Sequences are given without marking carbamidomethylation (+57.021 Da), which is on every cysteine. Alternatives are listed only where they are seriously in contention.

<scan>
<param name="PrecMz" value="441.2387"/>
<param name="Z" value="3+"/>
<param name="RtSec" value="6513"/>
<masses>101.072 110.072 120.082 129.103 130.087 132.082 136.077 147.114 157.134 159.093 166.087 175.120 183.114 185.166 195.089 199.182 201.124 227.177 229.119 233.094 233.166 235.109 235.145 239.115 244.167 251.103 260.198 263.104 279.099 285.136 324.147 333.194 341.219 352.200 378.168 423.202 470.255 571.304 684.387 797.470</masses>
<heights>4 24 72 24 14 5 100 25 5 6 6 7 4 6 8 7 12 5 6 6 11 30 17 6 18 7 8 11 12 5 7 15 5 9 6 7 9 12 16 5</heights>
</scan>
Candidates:
#1 VYDFILTHWK 99%
Modified residues: none
Chemical formula: C66H92N14O15
Monoisotopic mass: 1320.6867 Da
Bond coverage: 7 of 9
Source protein: Nuclear cap-binding protein complex subunit 1 (GCR3, A0A1D8PEB4)
Residues: 635-644
Taxon: Candida albicans
Stretches of unproven order: V1-D3
Matched peaks:
110.07	Imm-H
120.08	Imm-F
129.10	y1-H2O
130.09	y1-NH3
136.08	Imm-Y
147.11	y1
159.09	Imm-W
199.18	internal IL-CO
227.18	internal IL
235.11	internal DF-CO
235.15	a2
239.12	internal TH
251.10	internal YD-CO
263.10	internal DF
279.10	internal YD
324.15	internal HW
333.19	y2
352.20	internal LTH
378.17	b3
470.26	y3
571.30	y4
684.39	y5
797.47	y6

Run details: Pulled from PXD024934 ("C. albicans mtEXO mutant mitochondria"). Species of origin: Candida albicans. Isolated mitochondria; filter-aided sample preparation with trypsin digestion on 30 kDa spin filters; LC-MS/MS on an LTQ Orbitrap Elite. Experimental condition: material: isolated mitochondria; extract: FASP trypsin digest. For digestion, trypsin was used. Fragmentation by HCD; spectra measured on LTQ Orbitrap Elite.